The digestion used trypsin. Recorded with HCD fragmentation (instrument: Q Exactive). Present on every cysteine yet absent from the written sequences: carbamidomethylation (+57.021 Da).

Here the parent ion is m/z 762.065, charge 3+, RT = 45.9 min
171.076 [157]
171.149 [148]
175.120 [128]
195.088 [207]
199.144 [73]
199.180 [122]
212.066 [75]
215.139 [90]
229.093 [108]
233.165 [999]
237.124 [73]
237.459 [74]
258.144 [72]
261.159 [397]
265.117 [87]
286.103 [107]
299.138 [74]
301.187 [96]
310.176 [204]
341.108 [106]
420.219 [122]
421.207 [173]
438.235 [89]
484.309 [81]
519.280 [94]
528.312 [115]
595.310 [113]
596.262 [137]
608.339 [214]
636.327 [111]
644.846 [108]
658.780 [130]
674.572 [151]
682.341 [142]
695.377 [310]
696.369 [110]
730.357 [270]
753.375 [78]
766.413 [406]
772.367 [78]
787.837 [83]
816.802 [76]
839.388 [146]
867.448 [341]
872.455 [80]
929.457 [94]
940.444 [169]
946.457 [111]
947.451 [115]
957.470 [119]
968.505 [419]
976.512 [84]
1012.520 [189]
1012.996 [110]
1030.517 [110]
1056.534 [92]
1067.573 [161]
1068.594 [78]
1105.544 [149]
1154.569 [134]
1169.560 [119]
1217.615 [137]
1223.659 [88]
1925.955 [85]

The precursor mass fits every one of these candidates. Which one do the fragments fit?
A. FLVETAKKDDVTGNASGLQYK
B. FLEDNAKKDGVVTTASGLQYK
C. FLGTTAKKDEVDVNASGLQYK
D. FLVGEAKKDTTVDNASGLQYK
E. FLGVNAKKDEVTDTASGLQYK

B - FLEDNAKKDGVVTTASGLQYK.

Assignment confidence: 99%
Interpreted peaks: 171.15 is internal-VV-28, 199.14 is internal-VV, 233.17 is a2, 258.14 is internal-SGL, 261.16 is b2, 310.18 is y2, 421.21 is y3-17, 438.24 is y3, 608.34 is y5, 695.38 is y6, 766.41 is y7, 867.45 is y8, 968.51 is y9, 1012.52 is y19(2+), 1067.57 is y10, 1217.62 is b11, 1223.66 is y12